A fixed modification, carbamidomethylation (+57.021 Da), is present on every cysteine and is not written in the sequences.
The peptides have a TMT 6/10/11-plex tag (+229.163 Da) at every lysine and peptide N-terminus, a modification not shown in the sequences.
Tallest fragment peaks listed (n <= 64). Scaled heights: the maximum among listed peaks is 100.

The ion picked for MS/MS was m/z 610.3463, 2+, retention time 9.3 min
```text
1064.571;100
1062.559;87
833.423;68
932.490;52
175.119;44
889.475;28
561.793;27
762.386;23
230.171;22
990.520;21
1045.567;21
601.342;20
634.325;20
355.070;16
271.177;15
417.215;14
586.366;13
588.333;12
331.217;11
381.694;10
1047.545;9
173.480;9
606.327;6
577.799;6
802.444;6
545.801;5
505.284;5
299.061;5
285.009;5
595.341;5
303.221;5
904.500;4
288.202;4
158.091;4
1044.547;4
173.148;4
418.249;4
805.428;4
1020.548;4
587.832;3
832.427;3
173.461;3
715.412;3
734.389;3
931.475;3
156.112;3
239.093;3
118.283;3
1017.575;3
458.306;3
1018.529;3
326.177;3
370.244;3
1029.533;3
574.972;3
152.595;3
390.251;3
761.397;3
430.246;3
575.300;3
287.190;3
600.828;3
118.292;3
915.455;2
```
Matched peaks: [(175.119, "y1 +R"), (288.202, "y2 +I"), (458.306, "y4 +AV"), (586.366, "y5 +Q"), (715.412, "y6 +E"), (802.444, "y7 +S"), (889.475, "y8 +S"), (331.217, "b1 +T"), (418.249, "b2 +S"), (505.284, "b3 +S"), (634.325, "b4 +E"), (762.386, "b5 +Q"), (833.423, "b6 +A"), (932.490, "b7 +V"), (1045.567, "b8 +I"), (158.091, "y1-NH3"), (271.177, "y2-NH3"), (370.244, "y3-NH3"), (915.455, "b7-NH3"), (303.221, "a1"), (390.251, "a2"), (606.327, "a4"), (734.389, "a5"), (805.428, "a6"), (904.500, "a7"), (1017.575, "a8"), (601.342, "precursor-H2O++"), (230.171, "intact tag")]
Rank 1: TSSEQAVIR (confidence 99%)
Elemental formula: C48[13C]4H91N14[15N]O18
Calculated monoisotopic mass: 1218.6771 Da
Share of listed intensity explained: 50%
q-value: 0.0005
Protein: Bardet-Biedl syndrome 2 protein homolog (CHLRE_06g257250v5, A0A2K3DMF6)
Position in protein: 391-399
Taxon: Chlamydomonas reinhardtii

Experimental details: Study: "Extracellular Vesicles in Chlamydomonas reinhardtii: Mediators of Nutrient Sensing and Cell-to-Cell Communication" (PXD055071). Species: Chlamydomonas reinhardtii. Experimental condition: material: extracellular vesicles from culture medium. Enzyme used for proteolysis: trypsin. Setup: Orbitrap Fusion, HCD.